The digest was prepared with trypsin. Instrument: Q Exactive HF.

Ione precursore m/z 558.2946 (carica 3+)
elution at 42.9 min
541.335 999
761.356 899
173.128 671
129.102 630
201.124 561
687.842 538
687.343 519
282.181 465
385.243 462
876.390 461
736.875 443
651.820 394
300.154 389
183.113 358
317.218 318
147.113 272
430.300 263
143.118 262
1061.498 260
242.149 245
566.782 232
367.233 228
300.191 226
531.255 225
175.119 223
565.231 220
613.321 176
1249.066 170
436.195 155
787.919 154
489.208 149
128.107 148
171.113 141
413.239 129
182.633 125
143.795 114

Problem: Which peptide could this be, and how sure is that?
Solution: {"VTVAGLAGKDPVQ[+0.9840]C[+71.0371]SR": "near certain"}

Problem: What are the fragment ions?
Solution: 541.34 [b(6)] | 761.36 [y(6)] | 173.13 [a(2)] | 201.12 [b(2)] | 687.84 [y(13)++ isotope] | 687.34 [y(13)++] | 282.18 [b(3)-H2O] | 876.39 [y(7)] | 736.88 [y(14)++] | 651.82 [y(12)++] | 183.11 [b(2)-H2O] | 143.12 [int. VA-CO] | 1061.50 [y(9)] | 242.15 [int. AGL] | 566.78 [y(10)++] | 300.19 [b(3)] | 531.26 [y(9)++] | 175.12 [y(1)] | 565.23 [y(4)] | 436.20 [y(3)] | 171.11 [int. VA]